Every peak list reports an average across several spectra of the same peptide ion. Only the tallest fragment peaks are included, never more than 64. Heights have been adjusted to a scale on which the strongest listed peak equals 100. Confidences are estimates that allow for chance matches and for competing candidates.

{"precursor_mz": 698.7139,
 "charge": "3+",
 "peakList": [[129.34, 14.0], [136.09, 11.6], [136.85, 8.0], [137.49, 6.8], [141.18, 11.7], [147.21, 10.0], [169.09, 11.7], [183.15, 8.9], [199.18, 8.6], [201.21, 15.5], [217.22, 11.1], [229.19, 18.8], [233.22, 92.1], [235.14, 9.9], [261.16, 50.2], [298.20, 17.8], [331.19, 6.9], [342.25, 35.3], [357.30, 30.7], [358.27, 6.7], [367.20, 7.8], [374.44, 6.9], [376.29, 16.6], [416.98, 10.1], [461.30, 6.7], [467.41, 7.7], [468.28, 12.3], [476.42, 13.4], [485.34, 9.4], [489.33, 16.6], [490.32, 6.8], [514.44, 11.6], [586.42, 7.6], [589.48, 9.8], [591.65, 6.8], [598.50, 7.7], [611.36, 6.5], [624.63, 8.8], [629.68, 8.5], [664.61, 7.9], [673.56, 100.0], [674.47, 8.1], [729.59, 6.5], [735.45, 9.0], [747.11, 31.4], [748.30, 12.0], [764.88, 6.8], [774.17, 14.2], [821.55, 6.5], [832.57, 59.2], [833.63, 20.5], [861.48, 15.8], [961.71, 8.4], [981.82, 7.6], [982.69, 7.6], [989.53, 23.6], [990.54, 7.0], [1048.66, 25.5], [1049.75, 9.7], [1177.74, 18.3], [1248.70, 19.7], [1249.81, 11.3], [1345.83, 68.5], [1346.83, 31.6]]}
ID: FLLDLFPAESEPHIQPLK - very high, 99%
Modifications: none
Monoisotopic mass: 2093.1197 Da
Bonds covered: 15 of 17
Peak labels: 147.21 [y1], 233.22 [a2], 261.16 [b2], 357.30 [y3], 358.27 [y3 iso1], 374.44 [b3], 416.98 [y7++ or y11+++], 461.30 [a4], 467.41 [y4-H2O], 468.28 [y4-NH3], 485.34 [y4], 489.33 [b4], 490.32 [b4 iso1], 589.48 [y10++], 598.50 [y5], 664.61 [y12-H2O++], 673.56 [y12++], 735.45 [y6], 747.11 [y13++], 832.57 [y7], 833.63 [y7 iso1], 961.71 [y8], 1048.66 [y9], 1049.75 [y9 iso1], 1177.74 [y10], 1248.70 [y11], 1249.81 [y11 iso1], 1345.83 [y12], 1346.83 [y12 iso1]

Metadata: organism=Zea mays. How were the ions fragmented? By HCD. Fragment tolerance: 0.5 m/z.